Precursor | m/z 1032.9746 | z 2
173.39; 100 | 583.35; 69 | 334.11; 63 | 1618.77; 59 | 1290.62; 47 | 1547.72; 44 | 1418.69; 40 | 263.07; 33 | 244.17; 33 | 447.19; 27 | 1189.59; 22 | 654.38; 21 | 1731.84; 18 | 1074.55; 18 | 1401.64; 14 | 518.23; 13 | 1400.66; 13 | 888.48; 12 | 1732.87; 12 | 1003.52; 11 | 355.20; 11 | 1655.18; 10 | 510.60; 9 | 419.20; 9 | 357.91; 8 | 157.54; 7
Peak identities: 244.17: y2, 263.07: b2, 334.11: b3, 355.20: y3-H2O, 419.20: a4, 447.19: b4, 518.23: b5, 583.35: y5, 654.38: y6, 888.48: y8, 1003.52: y9, 1074.55: y10, 1189.59: y11, 1290.62: y12, 1400.66: y13-H2O, 1401.64: y13-NH3, 1418.69: y13, 1547.72: y14, 1618.77: y15, 1731.84: y16
Top candidate: M[+15.9949]DALAEQTDADSFAPLEPK (secure)
Modifications: oxidation on M1
Matched intensity: 80%
Bond coverage: 13 of 18
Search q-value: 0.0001
Protein's organism: Ferrimicrobium acidiphilum
Measured neutral mass: 2063.935 Da

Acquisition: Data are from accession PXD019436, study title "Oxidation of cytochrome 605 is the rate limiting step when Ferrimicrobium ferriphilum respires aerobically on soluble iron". Taxon: Ferrimicrobium acidiphilum DSM 19497. The protease used was trypsin. MS2 spectra: HCD, acquired on Orbitrap Fusion.